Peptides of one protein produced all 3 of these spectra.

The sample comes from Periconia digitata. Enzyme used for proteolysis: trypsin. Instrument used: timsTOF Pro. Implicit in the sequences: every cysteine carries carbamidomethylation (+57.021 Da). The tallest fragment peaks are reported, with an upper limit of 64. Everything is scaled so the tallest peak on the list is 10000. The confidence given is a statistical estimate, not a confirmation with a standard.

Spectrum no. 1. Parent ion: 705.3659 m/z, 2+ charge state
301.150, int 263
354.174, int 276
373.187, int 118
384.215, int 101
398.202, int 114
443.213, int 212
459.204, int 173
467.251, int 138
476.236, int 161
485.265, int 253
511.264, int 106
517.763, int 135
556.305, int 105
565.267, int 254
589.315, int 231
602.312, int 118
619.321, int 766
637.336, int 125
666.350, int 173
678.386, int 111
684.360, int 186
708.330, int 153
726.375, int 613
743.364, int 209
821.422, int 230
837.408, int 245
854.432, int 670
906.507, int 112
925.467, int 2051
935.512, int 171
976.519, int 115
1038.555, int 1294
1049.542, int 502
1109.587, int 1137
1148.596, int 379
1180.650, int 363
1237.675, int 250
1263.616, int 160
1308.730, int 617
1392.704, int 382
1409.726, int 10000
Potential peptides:
1) TAGAALAQHLDVDK, probability 99%
Fragment assignments:
301.150, int 263 = b4
354.174, int 276 = b5-H2O
373.187, int 118 = ?
384.215, int 101 = ?
398.202, int 114 = ?
443.213, int 212 = int LDVD
459.204, int 173 = y4-NH3
467.251, int 138 = b6-H2O
476.236, int 161 = y4
485.265, int 253 = b6
511.264, int 106 = y9-NH3(2+)
517.763, int 135 = ?
556.305, int 105 = b7
565.267, int 254 = ?
589.315, int 231 = y5
602.312, int 118 = ?
619.321, int 766 = y12(2+)
637.336, int 125 = ?
666.350, int 173 = b8-H2O
678.386, int 111 = ?
684.360, int 186 = b8
708.330, int 153 = ?
726.375, int 613 = y6
743.364, int 209 = ?
821.422, int 230 = b9
837.408, int 245 = y7-NH3
854.432, int 670 = y7
906.507, int 112 = ?
925.467, int 2051 = y8
935.512, int 171 = ?
976.519, int 115 = ?
1038.555, int 1294 = y9
1049.542, int 502 = b11
1109.587, int 1137 = y10
1148.596, int 379 = b12
1180.650, int 363 = y11
1237.675, int 250 = y12
1263.616, int 160 = b13
1308.730, int 617 = ?
1392.704, int 382 = ?
1409.726, int 10000 = parent

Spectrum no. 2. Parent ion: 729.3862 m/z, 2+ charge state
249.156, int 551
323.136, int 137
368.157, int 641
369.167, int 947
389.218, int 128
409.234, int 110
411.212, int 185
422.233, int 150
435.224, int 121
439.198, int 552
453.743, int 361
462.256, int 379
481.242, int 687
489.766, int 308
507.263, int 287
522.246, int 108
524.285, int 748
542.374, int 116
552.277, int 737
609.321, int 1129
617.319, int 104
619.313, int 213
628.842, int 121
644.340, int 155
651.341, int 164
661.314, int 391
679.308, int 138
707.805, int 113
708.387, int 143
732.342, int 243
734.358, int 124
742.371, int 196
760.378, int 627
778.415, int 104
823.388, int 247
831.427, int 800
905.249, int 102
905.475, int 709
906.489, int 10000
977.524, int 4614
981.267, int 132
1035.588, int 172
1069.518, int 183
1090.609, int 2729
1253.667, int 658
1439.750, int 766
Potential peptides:
1) GFYIAPTVFTDVK, probability 99%
Fragment assignments:
249.156, int 551 = ?
323.136, int 137 = ?
368.157, int 641 = b3
369.167, int 947 = ?
389.218, int 128 = ?
409.234, int 110 = ?
411.212, int 185 = ?
422.233, int 150 = ?
435.224, int 121 = ?
439.198, int 552 = ?
453.743, int 361 = y8(2+)
462.256, int 379 = y4
481.242, int 687 = b4
489.766, int 308 = ?
507.263, int 287 = ?
522.246, int 108 = ?
524.285, int 748 = a5
542.374, int 116 = ?
552.277, int 737 = b5
609.321, int 1129 = y5
617.319, int 104 = ?
619.313, int 213 = ?
628.842, int 121 = ?
644.340, int 155 = ?
651.341, int 164 = ?
661.314, int 391 = int PTVFTD
679.308, int 138 = ?
707.805, int 113 = ?
708.387, int 143 = y6
732.342, int 243 = ?
734.358, int 124 = ?
742.371, int 196 = ?
760.378, int 627 = ?
778.415, int 104 = ?
823.388, int 247 = ?
831.427, int 800 = b8-H2O
905.249, int 102 = ?
905.475, int 709 = ?
906.489, int 10000 = y8
977.524, int 4614 = y9
981.267, int 132 = ?
1035.588, int 172 = ?
1069.518, int 183 = ?
1090.609, int 2729 = y10
1253.667, int 658 = y11
1439.750, int 766 = ?

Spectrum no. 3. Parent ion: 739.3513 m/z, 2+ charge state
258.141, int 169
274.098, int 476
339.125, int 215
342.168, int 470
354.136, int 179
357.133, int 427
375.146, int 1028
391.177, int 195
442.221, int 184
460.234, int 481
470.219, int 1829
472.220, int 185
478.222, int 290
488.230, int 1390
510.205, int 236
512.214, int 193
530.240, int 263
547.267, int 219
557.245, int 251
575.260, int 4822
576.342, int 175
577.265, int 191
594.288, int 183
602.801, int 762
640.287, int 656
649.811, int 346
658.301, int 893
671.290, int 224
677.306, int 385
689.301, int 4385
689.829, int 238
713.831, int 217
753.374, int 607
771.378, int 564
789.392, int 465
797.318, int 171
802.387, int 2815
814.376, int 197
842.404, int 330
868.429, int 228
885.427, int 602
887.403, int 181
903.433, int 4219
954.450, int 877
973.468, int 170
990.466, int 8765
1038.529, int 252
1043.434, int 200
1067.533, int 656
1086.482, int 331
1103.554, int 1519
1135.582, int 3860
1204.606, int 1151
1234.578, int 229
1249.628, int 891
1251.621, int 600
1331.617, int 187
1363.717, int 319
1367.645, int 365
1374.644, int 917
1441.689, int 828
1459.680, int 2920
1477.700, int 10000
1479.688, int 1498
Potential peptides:
1) SGETLSTINPSDEK, probability 99%
Fragment assignments:
258.141, int 169 = y2-H2O
274.098, int 476 = b3
339.125, int 215 = ?
342.168, int 470 = ?
354.136, int 179 = ?
357.133, int 427 = b4-H2O
375.146, int 1028 = b4
391.177, int 195 = y3
442.221, int 184 = ?
460.234, int 481 = a5
470.219, int 1829 = b5-H2O
472.220, int 185 = ?
478.222, int 290 = y4
488.230, int 1390 = b5
510.205, int 236 = ?
512.214, int 193 = ?
530.240, int 263 = ?
547.267, int 219 = a6
557.245, int 251 = b6-H2O
575.260, int 4822 = b6
576.342, int 175 = ?
577.265, int 191 = ?
594.288, int 183 = y11-NH3(2+)
602.801, int 762 = y11(2+)
640.287, int 656 = ?
649.811, int 346 = ?
658.301, int 893 = b7-H2O
671.290, int 224 = y6-H2O
677.306, int 385 = ?
689.301, int 4385 = y6
689.829, int 238 = ?
713.831, int 217 = ?
753.374, int 607 = ?
771.378, int 564 = b8-H2O
789.392, int 465 = b8
797.318, int 171 = ?
802.387, int 2815 = y7
814.376, int 197 = ?
842.404, int 330 = ?
868.429, int 228 = ?
885.427, int 602 = b9-H2O
887.403, int 181 = ?
903.433, int 4219 = b9
954.450, int 877 = ?
973.468, int 170 = ?
990.466, int 8765 = y9
1038.529, int 252 = ?
1043.434, int 200 = ?
1067.533, int 656 = ?
1086.482, int 331 = ?
1103.554, int 1519 = y10
1135.582, int 3860 = ?
1204.606, int 1151 = y11
1234.578, int 229 = ?
1249.628, int 891 = ?
1251.621, int 600 = ?
1331.617, int 187 = b13
1363.717, int 319 = ?
1367.645, int 365 = ?
1374.644, int 917 = ?
1441.689, int 828 = ?
1459.680, int 2920 = ?
1477.700, int 10000 = ?
1479.688, int 1498 = ?

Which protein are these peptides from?
aldehyde dehydrogenase (NAD(+)) (PDIGIT_LOCUS9962, A0A9W4UIK8).

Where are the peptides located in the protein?
SGETLSTINPSDEK (76-89), TAGAALAQHLDVDK (269-282), GFYIAPTVFTDVK (423-435).

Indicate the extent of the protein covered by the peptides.
41 of 544 residues; coverage 8%.